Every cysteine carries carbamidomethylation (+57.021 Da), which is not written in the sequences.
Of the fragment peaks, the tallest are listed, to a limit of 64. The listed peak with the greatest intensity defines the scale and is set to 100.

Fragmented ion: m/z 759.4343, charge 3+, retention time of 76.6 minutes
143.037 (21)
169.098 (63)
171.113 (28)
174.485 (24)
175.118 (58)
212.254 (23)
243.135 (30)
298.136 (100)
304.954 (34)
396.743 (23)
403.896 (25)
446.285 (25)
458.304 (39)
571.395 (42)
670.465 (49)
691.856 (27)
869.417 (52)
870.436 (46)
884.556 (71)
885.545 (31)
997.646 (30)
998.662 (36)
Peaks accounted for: 175.118 is y1 +R; 458.304 is y4 +AIV; 571.395 is y5 +L; 670.465 is y6 +V; 884.556 is y8 +DV; 997.646 is y9 +L; 169.098 is b2 +AP; 171.113 is internal AV; 243.135 is internal EL
Possible identities: {"APLSASGDAVPAELLDVVLAIVR": "strong, 90%"}
Modified residues: none; Precursor error: +1.0 ppm

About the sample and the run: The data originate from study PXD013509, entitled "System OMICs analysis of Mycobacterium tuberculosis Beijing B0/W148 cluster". The sample material stems from Mycobacterium tuberculosis. Proteogenomic and multi-omics characterisation of Mycobacterium tuberculosis strain RUS_B0, a representative of the Beijing B0/W148 cluster, compared with reference strain H37Rv. Label-free proteomics of cultured cells was combined with genome and RNA-seq data to find expression differences, correct gene start sites and identify new genes; the H37Rv proteome came from a separate dataset. The sample: material: cells; medium: Middlebrook 7H9 with OADC; extract: whole-cell lysate, in-gel trypsin digest. The proteins were cleaved with trypsin. Which instrument? Q Exactive.